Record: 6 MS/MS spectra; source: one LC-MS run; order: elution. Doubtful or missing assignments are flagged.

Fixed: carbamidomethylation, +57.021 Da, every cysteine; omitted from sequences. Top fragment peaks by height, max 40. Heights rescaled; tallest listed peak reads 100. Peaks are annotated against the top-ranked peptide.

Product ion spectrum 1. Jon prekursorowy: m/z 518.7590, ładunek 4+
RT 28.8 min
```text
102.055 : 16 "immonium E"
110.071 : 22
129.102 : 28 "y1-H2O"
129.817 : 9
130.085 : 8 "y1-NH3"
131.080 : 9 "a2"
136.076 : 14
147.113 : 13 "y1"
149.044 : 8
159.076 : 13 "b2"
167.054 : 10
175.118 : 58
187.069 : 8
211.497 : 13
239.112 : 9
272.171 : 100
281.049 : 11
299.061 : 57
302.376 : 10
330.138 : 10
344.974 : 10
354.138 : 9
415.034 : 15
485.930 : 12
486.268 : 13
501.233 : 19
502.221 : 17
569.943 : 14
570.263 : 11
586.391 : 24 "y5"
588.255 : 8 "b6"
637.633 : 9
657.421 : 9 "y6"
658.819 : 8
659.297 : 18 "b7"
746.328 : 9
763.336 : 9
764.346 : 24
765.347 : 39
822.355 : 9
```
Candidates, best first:
1. ASGDKEAPAEGEGSEAPITKK: 90%

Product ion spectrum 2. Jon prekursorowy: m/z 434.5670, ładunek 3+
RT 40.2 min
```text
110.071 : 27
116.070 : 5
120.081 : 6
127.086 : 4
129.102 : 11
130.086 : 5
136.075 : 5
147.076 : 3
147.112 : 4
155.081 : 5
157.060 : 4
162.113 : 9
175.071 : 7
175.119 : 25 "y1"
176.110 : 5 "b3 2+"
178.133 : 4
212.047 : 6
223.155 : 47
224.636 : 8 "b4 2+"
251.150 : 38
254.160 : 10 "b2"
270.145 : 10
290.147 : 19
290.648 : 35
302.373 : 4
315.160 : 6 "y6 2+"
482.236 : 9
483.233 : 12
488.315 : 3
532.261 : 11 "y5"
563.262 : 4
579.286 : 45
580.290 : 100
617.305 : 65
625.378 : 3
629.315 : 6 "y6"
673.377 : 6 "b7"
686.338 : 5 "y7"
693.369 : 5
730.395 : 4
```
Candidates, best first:
1. RPPPPAGPGGGWR: 90%

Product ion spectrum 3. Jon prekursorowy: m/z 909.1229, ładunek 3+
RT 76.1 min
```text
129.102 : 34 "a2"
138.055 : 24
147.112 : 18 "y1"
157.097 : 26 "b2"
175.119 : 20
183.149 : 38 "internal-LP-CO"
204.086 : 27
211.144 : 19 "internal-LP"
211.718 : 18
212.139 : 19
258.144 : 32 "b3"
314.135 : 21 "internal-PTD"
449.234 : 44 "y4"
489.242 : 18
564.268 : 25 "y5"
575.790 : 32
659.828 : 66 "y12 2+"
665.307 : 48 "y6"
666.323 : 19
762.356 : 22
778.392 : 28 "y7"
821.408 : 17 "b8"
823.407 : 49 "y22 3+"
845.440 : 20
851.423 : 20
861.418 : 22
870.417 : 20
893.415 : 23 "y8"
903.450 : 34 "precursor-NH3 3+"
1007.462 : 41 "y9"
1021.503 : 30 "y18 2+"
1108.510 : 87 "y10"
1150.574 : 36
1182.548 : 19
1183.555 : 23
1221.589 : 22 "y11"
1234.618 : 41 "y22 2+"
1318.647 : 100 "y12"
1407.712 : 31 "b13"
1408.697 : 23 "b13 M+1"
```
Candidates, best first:
1. VGTPTDIHSEKELPITNDITDSSQK: 99%
Probably co-isolated: AMSTDEGTYVCIAENR/2 at m/z 908.90, with 175.119: y1; 489.242: y4; 762.356: y6; 861.418: y7; 1182.548: y10

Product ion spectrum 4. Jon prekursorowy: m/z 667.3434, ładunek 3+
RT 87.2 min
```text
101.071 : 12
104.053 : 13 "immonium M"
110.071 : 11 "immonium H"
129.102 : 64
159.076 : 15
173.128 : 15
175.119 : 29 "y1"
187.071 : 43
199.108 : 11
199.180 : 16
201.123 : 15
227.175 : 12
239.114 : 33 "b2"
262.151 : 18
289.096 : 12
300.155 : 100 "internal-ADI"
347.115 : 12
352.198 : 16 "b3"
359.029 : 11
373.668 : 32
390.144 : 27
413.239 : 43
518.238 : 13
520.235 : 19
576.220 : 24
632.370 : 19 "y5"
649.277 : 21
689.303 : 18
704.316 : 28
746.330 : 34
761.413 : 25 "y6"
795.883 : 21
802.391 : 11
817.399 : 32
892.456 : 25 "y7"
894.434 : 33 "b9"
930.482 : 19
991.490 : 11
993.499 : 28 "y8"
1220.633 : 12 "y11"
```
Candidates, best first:
1. THLEADIGGLTMESELKR: 99%

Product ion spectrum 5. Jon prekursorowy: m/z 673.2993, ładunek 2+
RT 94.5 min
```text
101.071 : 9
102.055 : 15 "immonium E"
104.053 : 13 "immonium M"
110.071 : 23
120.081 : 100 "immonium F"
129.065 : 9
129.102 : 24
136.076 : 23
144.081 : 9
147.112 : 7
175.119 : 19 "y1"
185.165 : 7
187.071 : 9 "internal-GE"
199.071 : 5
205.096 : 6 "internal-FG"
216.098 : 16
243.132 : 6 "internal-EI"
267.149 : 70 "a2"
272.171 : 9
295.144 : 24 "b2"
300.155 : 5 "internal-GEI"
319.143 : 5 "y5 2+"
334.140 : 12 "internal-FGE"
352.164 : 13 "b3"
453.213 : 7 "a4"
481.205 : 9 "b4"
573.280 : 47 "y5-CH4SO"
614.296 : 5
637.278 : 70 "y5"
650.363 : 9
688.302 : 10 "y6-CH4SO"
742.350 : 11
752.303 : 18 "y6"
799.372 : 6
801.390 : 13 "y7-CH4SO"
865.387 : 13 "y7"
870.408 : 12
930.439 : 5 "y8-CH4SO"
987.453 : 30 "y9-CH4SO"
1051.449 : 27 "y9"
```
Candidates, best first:
1. FFGEIDPSMM(ox)R: 50%
2. FFGEIDPSM(ox)MR: 50%

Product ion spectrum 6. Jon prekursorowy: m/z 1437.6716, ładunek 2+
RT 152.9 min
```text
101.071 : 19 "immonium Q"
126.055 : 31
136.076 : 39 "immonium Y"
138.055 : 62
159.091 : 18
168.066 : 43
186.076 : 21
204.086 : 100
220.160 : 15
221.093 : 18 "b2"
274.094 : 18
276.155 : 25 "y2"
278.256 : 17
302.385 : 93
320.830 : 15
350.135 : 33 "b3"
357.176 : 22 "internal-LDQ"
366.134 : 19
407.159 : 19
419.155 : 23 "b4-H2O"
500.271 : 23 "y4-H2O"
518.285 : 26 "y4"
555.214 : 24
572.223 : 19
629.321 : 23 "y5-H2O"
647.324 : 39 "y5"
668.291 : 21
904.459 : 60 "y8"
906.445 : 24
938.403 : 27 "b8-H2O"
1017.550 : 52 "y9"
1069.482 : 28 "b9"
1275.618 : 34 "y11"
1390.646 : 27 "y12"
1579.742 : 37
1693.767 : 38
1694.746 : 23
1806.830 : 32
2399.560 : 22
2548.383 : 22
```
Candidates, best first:
1. YGESYLDQILNGMDEELGSLEELEK: 90%

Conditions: Organisms in this study: Mus musculus and Rattus norvegicus. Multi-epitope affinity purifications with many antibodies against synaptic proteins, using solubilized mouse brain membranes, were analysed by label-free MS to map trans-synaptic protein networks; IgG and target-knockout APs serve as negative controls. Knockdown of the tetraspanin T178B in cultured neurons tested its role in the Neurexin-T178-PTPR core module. The sample: material: brain membrane fraction; treatment: none (input membranes); method: Q Exactive HF-X, HCD top25. The proteins were cleaved with trypsin. Fragmentation by HCD.